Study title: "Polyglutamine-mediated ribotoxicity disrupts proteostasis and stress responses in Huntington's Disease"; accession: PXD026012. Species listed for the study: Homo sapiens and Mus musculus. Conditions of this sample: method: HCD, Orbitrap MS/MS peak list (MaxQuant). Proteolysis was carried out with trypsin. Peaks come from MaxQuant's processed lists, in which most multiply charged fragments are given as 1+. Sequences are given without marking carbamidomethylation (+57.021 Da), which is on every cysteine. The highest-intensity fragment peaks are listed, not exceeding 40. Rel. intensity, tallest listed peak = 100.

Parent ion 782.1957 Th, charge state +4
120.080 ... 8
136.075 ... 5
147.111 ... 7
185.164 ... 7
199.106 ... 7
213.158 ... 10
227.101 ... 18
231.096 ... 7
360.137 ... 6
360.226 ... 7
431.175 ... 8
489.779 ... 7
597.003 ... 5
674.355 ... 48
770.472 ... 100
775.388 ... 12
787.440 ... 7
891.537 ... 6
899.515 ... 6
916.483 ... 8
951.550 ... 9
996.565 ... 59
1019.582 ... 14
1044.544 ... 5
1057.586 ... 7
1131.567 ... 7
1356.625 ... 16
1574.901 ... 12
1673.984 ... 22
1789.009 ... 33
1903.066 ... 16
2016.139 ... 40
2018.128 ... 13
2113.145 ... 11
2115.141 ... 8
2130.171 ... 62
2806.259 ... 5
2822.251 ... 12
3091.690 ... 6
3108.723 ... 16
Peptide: IAIQHLDKISDKVLVDINNPEPLIQTAK
Match probability: 0.90
Modifications: none
Formula: C140H237N37O43
Calculated mass: 3124.7496 Da
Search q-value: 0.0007
Protein match: T-complex protein 1 subunit epsilon (Cct5, P80316)
Location: 143-170
Organism: Mus musculus
Order not shown by the fragments: I1-L14, P22-A27
Peaks accounted for: y1 (147.111); y7 (770.472); y8 (899.515); y9 (996.565); b14 (1574.901); b15 (1673.984); b16 (1789.009); b16+++ (597.003); b17++ (951.550); b18 (2016.139); b19 (2130.171); y9-H2O++ (489.779); b19-NH3 (2113.145); internal-VL-CO (185.164); internal-PE-CO (199.106); internal-VL (213.158); internal-PE (227.101)